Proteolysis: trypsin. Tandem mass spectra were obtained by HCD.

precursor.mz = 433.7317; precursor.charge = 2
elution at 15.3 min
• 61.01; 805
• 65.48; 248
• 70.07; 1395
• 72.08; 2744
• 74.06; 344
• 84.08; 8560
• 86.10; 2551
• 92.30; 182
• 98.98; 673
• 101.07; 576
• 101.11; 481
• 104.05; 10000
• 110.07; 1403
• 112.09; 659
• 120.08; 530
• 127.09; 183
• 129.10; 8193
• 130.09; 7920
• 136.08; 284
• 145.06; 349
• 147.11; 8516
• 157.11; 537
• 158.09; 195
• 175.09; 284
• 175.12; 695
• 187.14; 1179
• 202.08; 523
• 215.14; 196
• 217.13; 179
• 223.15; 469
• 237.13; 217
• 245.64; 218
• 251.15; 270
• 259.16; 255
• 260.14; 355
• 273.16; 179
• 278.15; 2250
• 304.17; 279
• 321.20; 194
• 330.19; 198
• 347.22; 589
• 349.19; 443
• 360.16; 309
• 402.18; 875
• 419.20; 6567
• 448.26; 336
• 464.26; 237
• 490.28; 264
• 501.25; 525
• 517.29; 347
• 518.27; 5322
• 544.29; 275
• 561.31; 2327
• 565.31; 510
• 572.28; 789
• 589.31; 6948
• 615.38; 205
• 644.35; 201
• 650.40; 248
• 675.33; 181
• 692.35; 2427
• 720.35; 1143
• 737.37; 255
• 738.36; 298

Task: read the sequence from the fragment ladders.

Precursor at m/z 433.7317 and 2+, hence neutral mass 865.449 Da.

y series read C-terminus first; origin at water plus a proton (19.018):
y1 147.11: +128.09 = K
y2 278.15: +131.04 = M
y3 349.19: +71.04 = A
y4 448.26: +99.07 = V
What is left from the last y ion to MH+: 418.20 = a gap of unknown composition

b ladder, starting at 1.007 for a proton, read from the N-terminus:
b2 304.17: +303.16 = possibly F + R (order not shown)
b3 419.20: +115.03 = D
b4 518.27: +99.07 = V
b5 589.31: +71.04 = A
b6 720.35: +131.04 = M
Last b ion to whole peptide (MH+, less water): 128.10 = K

Result: <303.16>DVAMK, incomplete where a mass is shown.

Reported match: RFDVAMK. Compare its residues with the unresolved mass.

The gap of 303.16 is RF, calculated 303.170.
Total: 865.448 Da calculated, 865.449 Da from the precursor.

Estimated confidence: 99%
Assignments:
ion	m/z
imm V	72.08
imm K-NH3	84.08
imm K	101.11
imm M	104.05
imm R-NH3	112.09
imm F	120.08
y1-H2O	129.10
y1-NH3	130.09
y1	147.11
y2-H2O	260.14
y2	278.15
b2	304.17
y3	349.19
b3-NH3	402.18
b3	419.20
y4	448.26
b4-NH3	501.25
b4	518.27
a5	561.31
b5-NH3	572.28
b5	589.31
a6	692.35
b6	720.35